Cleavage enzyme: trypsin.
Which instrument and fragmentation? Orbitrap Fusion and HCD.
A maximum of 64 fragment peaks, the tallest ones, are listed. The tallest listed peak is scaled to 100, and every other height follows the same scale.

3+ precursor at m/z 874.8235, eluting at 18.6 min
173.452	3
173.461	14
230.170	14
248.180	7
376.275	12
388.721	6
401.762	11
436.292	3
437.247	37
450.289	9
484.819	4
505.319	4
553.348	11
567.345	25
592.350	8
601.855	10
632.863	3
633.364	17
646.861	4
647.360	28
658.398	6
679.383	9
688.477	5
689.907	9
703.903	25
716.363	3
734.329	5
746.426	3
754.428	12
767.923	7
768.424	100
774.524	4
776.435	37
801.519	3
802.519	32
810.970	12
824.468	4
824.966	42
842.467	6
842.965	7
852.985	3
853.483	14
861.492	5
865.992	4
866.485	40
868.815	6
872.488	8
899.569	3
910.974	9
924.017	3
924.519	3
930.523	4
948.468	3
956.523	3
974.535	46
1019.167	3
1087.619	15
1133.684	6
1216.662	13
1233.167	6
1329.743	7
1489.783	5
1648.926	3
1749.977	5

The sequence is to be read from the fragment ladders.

Neutral precursor mass: 2621.449 Da, from m/z 874.8235 at charge 3+.

y ladder (C-terminus first), start = water + proton (19.018):
y1 376.275: +357.257 = K(+229.16)
y2 505.319: +129.044 = E
y3 592.350: +87.031 = S
y4 679.383: +87.033 = S
y5 776.435: +97.052 = P
y7 974.535: +198.100 = a gap that fits P + T (order open)
y8 1087.619: +113.084 = L/I
y9 1216.662: +129.043 = E
y10 1329.743: +113.081 = L/I
y11 1489.783: +160.040 = C(+57.02)
Going from the last y ion to the whole peptide (MH+): 1132.67 = a stretch that the mass alone does not identify

Beginning at a proton (1.007), read the b ions from the N-terminus:
b2 688.477: +687.470 = a gap that fits K(+229.16) + T, after taking off the terminal +229.16 (order open)
b3 802.519: +114.042 = N
b4 899.569: +97.050 = P
b6 1133.684: +234.115 = a gap that fits A + Y, or F + S, or H + P (order open)
b 1648.926: +515.242 = a stretch that the mass alone does not identify
b 1749.977: +101.051 = T

Between the cleavages of b 1749.977 and y 776.435, by the precursor mass: 97.05 = P

Together the steps give <687.470>NP<234.115>C(cam)LELTPPSSEK(tmt), with each open stretch written as its mass. Leu and Ile weigh the same, so both are written L.

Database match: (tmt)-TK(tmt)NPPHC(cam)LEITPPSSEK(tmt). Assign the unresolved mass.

The gap of 687.470 is (tmt)-TK(tmt), calculated 687.469.
The gap of 234.115 is PH, calculated 234.112.
Its calculated mass is 2621.446 Da, and the precursor gives 2621.449.

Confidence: confident, 99%
Assigned peaks: 768.424 b9(2+) | 974.535 y7 | 824.966 b10(2+) | 866.485 b11-H2O(2+) | 437.247 y6(2+) | 776.435 y5 | 802.519 b3 | 647.360 b7(2+) | 703.903 b8(2+) | 567.345 b6(2+) | 1087.619 y8 | 230.170 intact tag | 1216.662 y9 | 376.275 y1 | 401.762 b3(2+) | 910.974 y14(2+) | 679.383 y4 | 450.289 b4(2+) | 592.350 y3 | 1329.743 y10 | 1133.684 b6 | 868.815 p-H2O(3+) | 388.721 y5(2+) | 1749.977 b11 | 734.329 internal PPHC(cam)LE | 688.477 b2 | 1489.783 y11 | 505.319 y2 | 774.524 a3 | 924.519 b12(2+) isotope | 899.569 b4 | 956.523 y7-H2O | 1648.926 b10 | 924.017 b12(2+)